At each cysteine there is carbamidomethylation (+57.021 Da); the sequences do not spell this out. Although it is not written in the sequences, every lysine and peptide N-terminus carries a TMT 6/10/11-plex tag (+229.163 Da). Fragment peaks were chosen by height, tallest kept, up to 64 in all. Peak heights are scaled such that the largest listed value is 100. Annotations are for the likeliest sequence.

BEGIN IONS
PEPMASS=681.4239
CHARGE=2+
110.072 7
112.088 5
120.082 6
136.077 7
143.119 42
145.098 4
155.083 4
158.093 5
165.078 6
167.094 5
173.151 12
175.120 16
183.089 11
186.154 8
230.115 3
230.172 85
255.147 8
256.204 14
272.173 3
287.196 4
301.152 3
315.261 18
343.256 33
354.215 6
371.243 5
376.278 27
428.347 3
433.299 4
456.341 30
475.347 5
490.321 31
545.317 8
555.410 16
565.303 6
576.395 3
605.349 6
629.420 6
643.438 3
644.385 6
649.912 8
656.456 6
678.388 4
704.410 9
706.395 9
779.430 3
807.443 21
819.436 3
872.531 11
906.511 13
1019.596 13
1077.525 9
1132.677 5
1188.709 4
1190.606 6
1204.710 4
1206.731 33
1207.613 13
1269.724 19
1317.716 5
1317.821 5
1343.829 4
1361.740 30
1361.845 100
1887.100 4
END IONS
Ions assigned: 1361.85 precursor+, 230.17 tag ion, 343.26 b1+, 490.32 y3+, 456.34 b2+, 376.28 y1+, 807.44 y6+, 315.26 a1+, 555.41 b3+, 906.51 y7+, 1019.60 y8+, 872.53 b6+, 706.40 y5+, 605.35 y4+, 656.46 b4+, 433.30 y2+, 428.35 a2+
What it could be:
* LLVTTDGGK - 99%
PTMs: only the fixed ones
Formula: C55[13C]8H110N12[15N]2O18
Monoisotopic mass: 1360.8332 Da
Precursor mass error: +0.1 ppm
Share of listed intensity explained: 52%
Backbone bonds with an ion: 8 of 8
Protein: Ferredoxin--NADP reductase 1 (H16_A1199, Q0KCD1)
Protein's organism: Cupriavidus necator

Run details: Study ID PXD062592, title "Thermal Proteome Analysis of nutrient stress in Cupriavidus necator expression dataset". This sample is of Cupriavidus necator H16 origin. The sample: strain: H16; material: cells. Enzyme used for proteolysis: trypsin. The experiment used Q Exactive as its mass spectrometer. Where isotope peaks gave a fragment's charge, it was converted to its singly charged m/z.